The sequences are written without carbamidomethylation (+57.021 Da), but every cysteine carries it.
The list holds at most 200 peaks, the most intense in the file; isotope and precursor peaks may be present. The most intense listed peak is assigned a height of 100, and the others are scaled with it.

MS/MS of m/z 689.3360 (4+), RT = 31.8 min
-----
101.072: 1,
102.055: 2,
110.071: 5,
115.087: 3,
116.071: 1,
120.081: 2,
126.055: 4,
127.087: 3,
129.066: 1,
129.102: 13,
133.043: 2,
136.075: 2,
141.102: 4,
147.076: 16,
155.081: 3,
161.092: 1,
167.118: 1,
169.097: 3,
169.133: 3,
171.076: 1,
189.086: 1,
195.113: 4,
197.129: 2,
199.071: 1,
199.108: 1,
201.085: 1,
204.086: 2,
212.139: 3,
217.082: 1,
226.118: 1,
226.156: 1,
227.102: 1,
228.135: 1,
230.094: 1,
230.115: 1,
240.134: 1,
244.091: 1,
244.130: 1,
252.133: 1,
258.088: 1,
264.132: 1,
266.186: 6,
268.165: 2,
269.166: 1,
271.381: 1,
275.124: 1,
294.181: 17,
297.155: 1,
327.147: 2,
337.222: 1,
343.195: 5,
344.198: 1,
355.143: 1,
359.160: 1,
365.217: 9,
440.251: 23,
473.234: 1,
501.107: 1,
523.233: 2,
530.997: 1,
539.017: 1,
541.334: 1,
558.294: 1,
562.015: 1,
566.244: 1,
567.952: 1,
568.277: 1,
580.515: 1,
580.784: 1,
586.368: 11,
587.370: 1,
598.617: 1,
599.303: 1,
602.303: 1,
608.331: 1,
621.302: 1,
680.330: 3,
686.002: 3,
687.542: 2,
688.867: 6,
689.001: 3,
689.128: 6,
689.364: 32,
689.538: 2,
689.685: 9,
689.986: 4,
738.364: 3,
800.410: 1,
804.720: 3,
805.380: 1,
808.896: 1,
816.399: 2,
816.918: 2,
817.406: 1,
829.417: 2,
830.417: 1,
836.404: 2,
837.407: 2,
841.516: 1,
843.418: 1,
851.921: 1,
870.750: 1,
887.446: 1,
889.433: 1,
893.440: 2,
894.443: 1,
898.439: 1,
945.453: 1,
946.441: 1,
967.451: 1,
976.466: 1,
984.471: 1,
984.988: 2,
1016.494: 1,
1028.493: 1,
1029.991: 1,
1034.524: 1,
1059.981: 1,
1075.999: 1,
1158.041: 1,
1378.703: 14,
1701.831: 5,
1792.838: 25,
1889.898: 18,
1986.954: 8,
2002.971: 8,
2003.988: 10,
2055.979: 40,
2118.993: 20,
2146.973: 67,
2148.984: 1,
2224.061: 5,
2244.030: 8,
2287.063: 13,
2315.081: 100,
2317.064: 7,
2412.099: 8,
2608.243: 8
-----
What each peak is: y2 +AG = 147.076, y5 +PPV = 440.251, y7 +PA = 608.331, b3 +KVD = 343.195, b13++ = 816.918, b14 +C = 1792.838, b15 +P = 1889.898, b15++ = 945.453, b16 +P = 1986.954, b17 +C = 2146.973, b18 +P = 2244.030, b19 +A = 2315.081, b19++ = 1158.041, b20 +P = 2412.099, b20+++ = 804.720, b22 +PV = 2608.243, y2-H2O = 129.066, y3-H2O = 228.135, b16-H2O++ = 984.988, a17 = 2118.993, a19 = 2287.063, PA-CO internal = 141.102, PP-CO internal = 167.118, PA internal = 169.097, PV-CO internal = 169.133, PP internal = 195.113, PV internal = 197.129, CP-CO internal = 230.094, DK internal = 244.130, CP internal = 258.088, PVA internal = 268.165, PPV internal = 294.181, CPP internal = 355.143, APPV internal = 365.217, PPCPA internal = 523.233, imm E = 102.055, imm C(cam) = 133.043, PVA internal iso1 = 269.166, b3 iso1 = 344.198
Interpretation: KVDKTVERKCCVECPPCPAPPVAG [good]
Modifications: only the fixed ones; Elemental formula: C115H192N34O36S4; Theoretical neutral mass: 2753.3121 Da; Error: +1.0 ppm; Bonds covered: 10 of 23; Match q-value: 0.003; Protein match: Immunoglobulin heavy constant gamma 2 (IGHG2, P01859); Position in protein: 93-116; Species: Homo sapiens; Neutral mass: 2753.315 Da

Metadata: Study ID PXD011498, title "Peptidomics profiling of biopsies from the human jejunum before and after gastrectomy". The analysed material came from Homo sapiens. Sample conditions: material: jejunum biopsy tissue; extract: peptides, guanidine HCl homogenate, acetonitrile precipitation, HLB solid phase extraction, reduced and alkylated. No enzymatic digestion preceded the measurement of these peptides. Analysis was carried out on Q Exactive.